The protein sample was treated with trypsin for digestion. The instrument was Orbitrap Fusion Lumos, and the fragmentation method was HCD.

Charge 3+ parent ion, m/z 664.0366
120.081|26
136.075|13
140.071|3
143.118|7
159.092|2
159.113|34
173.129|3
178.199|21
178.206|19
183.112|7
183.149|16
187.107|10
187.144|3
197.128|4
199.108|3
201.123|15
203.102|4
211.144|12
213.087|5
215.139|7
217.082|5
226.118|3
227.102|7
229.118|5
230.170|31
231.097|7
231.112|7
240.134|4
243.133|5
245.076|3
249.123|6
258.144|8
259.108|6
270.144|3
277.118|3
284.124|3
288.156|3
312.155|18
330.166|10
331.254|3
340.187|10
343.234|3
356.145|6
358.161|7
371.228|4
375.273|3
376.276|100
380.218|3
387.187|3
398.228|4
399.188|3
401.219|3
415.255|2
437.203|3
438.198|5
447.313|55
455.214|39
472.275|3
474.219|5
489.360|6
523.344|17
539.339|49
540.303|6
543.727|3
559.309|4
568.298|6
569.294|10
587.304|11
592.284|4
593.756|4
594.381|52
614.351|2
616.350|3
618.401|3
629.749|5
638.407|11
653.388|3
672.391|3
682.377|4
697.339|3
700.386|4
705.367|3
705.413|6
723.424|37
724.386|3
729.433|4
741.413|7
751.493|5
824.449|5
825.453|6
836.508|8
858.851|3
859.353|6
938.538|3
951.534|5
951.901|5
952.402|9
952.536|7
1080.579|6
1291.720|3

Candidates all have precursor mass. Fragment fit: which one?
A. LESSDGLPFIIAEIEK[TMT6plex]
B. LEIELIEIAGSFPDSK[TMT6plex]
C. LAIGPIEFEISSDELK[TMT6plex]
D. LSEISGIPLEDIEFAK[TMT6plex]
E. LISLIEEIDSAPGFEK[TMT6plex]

D, peptide LSEISGIPLEDIEFAK[TMT6plex]. Matching b and y ions: 4 for A, 2 for B, 3 for C, 11 for D and 1 for E.

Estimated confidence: firm, 99%
Marked peaks: 376.276: y1+, 447.313: y2+, 594.381: y3+, 455.214: internal PLED, 723.424: y4+, 230.170: tag ion, 120.081: immonium F, 312.155: b3-H2O+, 201.123: b2+, 587.304: b6+, 340.187: internal PLE, 330.166: b3+, 569.294: b6-H2O+, 836.508: y5+, 258.144: internal ISG, 358.161: internal LED, 183.112: b2-H2O+, 1080.579: y7+, 705.413: y4-H2O+, 568.298: internal PLEDI, 951.534: y6+, 700.386: b7+, 371.228: internal ISGI, 559.309: a6+, 682.377: b7-H2O+, 240.134: internal ISG-H2O, 672.391: a7+, 697.339: internal PLEDIE, 387.187: internal EISG, 173.129: a2+